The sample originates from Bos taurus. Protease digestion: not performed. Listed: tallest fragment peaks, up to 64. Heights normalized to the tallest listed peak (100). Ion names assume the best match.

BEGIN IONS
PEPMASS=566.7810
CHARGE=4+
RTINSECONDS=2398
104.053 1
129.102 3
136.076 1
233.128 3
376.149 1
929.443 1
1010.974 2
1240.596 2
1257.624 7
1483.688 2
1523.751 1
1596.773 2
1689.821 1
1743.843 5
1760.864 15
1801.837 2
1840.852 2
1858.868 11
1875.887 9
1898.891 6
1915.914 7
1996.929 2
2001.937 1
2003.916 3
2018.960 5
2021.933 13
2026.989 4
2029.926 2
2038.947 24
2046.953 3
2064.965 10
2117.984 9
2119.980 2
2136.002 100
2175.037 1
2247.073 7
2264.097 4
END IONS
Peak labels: {"104.053": "M immonium", "136.076": "Y immonium", "376.149": "int PYD", "929.443": "y15-H2O++", "1010.974": "y16-H2O++", "1240.596": "y10-NH3+", "1257.624": "y10+", "1483.688": "y12-NH3+", "1596.773": "y13-NH3+", "1743.843": "y14-NH3+", "1760.864": "y14+", "1858.868": "y15-NH3+", "1875.887": "y15+", "2021.933": "y16-NH3+", "2026.989": "b16-NH3+", "2038.947": "y16+", "2117.984": "y17-H2O+", "2136.002": "y17+", "2175.037": "b17+", "2264.097": "precursor+"}
Putative IDs:
1) KPYDFIQDRNRRYYAGMA [strong]
Chemical formula: C101H150N30O28S | Calculated monoisotopic mass: 2263.0957 Da | Precursor mass error: -0.3 ppm | Bonds covered: 6 of 17 | Protein: ARSB protein (ARSB, A6QLZ3) | Protein positions: 253-270 | Organism: Bos taurus | Order not fixed by the main ion series: F5-D8, R9-M17